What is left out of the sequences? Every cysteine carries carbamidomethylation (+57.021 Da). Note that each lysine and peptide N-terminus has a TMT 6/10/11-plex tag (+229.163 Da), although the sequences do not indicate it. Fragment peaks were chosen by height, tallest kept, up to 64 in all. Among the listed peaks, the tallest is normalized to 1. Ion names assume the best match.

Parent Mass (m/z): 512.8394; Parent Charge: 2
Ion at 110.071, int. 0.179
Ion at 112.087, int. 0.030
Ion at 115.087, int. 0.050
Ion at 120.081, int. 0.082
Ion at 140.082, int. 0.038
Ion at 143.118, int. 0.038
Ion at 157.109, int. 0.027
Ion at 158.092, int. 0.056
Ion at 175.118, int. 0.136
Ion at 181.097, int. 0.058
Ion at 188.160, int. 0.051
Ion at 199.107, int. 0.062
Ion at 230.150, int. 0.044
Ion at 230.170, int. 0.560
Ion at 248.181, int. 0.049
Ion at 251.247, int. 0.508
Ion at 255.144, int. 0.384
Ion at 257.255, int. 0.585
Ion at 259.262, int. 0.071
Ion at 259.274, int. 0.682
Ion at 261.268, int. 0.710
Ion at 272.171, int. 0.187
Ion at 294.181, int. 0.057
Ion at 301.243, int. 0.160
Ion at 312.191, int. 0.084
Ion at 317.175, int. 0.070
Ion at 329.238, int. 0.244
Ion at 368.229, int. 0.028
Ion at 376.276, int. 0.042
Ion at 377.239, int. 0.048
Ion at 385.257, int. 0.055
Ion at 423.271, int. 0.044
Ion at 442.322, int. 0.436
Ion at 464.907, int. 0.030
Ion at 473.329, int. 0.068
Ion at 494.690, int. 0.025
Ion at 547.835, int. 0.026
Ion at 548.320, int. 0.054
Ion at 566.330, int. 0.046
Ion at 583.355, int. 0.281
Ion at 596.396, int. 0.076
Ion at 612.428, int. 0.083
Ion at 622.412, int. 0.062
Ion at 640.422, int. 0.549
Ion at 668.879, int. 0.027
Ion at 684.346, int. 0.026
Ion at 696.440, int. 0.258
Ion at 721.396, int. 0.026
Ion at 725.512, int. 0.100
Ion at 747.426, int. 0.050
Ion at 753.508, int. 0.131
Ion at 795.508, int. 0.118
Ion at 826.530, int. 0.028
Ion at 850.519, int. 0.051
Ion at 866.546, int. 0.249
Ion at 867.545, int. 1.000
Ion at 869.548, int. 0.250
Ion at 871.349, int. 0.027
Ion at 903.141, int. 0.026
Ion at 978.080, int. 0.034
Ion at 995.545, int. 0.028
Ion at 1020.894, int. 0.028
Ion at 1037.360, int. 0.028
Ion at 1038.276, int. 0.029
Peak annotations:
y1	175.118
y2	272.171
y3	385.257
y5	583.355
y6	696.440
b1	329.238
b2	442.322
b4	640.422
b5	753.508
y1-H2O	157.109
y1-NH3	158.092
y2-NH3	255.144
y3-NH3	368.229
y5-NH3	566.330
b4-H2O	622.412
a1	301.243
a4	612.428
a5	725.512
internal LPT-H2O	294.181
internal LPT	312.191
imm R-NH3	112.087
whole tag	230.170
Best hit: VLPTIPR (99%)
Mods: only the fixed ones
Share of listed intensity explained: 41%
Bond coverage: 5 of 6
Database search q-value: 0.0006
Neutral mass: 1023.664 Da
Residues whose order the peaks leave open: P3-T4

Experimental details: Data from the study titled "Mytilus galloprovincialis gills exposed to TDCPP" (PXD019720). This one is from Mytilus galloprovincialis. Experimental condition: run type: fraction series; material: gills; mixed conditions: control, solvent control (acetone) and TDCPP 10 µg/L at 7 and 28 days; extract: high pH reversed-phase peptide fraction; fraction: fraction 7. Digestion of the proteins employed trypsin. The instrument was LTQ Orbitrap Elite.